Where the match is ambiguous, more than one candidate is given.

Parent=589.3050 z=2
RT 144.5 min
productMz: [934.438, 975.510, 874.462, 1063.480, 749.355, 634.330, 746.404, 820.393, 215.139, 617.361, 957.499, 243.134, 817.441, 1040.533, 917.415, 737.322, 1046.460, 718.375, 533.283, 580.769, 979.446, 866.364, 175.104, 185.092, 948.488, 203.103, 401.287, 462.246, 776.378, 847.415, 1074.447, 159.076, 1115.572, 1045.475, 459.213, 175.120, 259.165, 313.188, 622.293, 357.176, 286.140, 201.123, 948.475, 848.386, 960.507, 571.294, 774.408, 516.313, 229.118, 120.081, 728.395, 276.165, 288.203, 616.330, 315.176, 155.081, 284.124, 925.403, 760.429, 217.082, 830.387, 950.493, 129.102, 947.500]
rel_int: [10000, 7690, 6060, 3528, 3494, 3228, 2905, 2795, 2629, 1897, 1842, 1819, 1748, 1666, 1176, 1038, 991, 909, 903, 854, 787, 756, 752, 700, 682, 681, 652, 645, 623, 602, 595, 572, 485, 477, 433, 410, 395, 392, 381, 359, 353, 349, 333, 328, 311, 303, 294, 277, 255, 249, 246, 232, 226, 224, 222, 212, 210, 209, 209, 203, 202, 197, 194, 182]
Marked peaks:
| m/z | ion |
|---|---|
| 175.120 | y1 |
| 288.203 | y2 |
| 401.287 | y3 |
| 516.313 | y4 |
| 617.361 | y5 |
| 746.404 | y6 |
| 817.441 | y7 |
| 874.462 | y8 |
| 975.510 | y9 |
| 203.103 | b2 |
| 728.395 | y6-H2O |
| 957.499 | y9-H2O |
| 185.092 | b2-H2O |
| 286.140 | b3-H2O |
Assignment: TTTGAETDLLR - 0.99
Monoisotopic mass: 1176.5986 Da
Mass error: -2.7 ppm
Intensity explained: 34%
Backbone bonds with an ion: 9 of 10
Peptide ends: one end was not made by the enzyme

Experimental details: Organism of origin: Schaalia odontolytica. Recorded for this sample: material: cell wall; medium: brain heart infusion (BHI) broth; time: 24 h growth; extract: mutanolysin-released cell wall proteins. Cleavage enzyme: trypsin. Instrument used: Orbitrap Fusion.